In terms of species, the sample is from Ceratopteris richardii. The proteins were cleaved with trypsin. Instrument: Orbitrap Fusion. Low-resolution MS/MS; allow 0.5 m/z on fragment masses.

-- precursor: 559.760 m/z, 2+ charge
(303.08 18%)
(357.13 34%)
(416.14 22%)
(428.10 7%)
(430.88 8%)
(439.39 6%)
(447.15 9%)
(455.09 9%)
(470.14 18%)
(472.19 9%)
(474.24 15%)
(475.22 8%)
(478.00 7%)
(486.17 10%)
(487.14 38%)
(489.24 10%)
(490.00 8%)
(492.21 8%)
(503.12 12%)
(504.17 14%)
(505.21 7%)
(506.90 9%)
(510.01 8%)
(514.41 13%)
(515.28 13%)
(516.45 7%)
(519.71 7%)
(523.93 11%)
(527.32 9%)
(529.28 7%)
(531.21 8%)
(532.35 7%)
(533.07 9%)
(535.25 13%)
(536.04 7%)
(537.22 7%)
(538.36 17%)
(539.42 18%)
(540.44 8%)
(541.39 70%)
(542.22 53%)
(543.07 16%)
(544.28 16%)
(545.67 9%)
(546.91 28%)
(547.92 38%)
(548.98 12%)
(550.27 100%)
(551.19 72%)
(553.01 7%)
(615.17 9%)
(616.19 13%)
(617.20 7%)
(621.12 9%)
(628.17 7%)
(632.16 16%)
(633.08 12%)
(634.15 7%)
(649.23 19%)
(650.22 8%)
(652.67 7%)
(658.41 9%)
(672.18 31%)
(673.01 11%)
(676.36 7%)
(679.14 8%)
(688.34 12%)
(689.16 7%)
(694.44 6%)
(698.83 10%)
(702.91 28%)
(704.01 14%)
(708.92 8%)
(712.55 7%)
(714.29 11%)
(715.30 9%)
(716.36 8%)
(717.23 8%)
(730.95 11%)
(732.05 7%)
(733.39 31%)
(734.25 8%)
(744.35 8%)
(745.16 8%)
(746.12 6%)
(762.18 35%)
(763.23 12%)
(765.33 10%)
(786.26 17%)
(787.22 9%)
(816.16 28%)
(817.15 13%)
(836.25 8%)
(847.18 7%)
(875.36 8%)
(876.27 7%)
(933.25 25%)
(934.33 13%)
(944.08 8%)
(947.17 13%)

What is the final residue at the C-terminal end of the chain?
R, arginine.

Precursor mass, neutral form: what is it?
1117.505 Da = 2 × (m/z − 1.00728).

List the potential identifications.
{"(-17.03)-QEFDEALQR": "99%"}

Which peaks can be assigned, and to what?
303.08 y2
416.14 y3
470.14 y4-NH3
487.14 y4
503.12 b4
504.17 y8²⁺
550.27 parent-H2O²⁺
616.19 y5
617.20 y5 13C
632.16 b5
816.16 b7
817.15 b7 13C

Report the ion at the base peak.
Peak m/z 550.27 -> parent-H2O²⁺: the whole peptide after loss of water.